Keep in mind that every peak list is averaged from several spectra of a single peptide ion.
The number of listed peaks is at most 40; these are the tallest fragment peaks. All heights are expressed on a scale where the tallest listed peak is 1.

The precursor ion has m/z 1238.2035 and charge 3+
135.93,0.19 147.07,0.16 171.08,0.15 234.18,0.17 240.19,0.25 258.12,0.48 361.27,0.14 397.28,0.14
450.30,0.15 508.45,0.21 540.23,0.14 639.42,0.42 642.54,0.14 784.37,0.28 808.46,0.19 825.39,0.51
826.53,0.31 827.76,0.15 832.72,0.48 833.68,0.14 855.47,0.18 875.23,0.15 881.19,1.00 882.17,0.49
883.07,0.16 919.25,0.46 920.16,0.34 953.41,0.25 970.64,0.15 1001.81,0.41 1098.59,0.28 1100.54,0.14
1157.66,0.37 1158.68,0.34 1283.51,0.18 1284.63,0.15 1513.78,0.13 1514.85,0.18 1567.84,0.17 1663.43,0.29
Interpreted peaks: y1 = 147.07, y2 = 234.18, y3 = 397.28, y5 = 639.42, y6 = 825.39, y7 = 953.41, y12 = 1513.78, y6-NH3 = 808.46, b2-H2O = 171.08, b3-H2O = 258.12, a4 = 361.27, y8 or b21++ = 1100.54, y9 or b22++ = 1157.66, immonium Y = 135.93, y6 13C = 826.53
Top candidate: TSSIPGTGHGGYQQDNAYDSYNNQGFQWNQYSK (high, 90%)
Modified residues: none | Calculated monoisotopic mass: 3711.5887 Da | Matched intensity: 35% | Backbone bonds with an ion: 7 of 32 | Order not fixed by the main ion series: T1-Y21, N22-F26, N29-Q30

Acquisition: The sample analysed here came from Zea mays. The technique used to fragment the peptides was HCD. Fragments were measured at unit resolution, so match them within 0.5 m/z.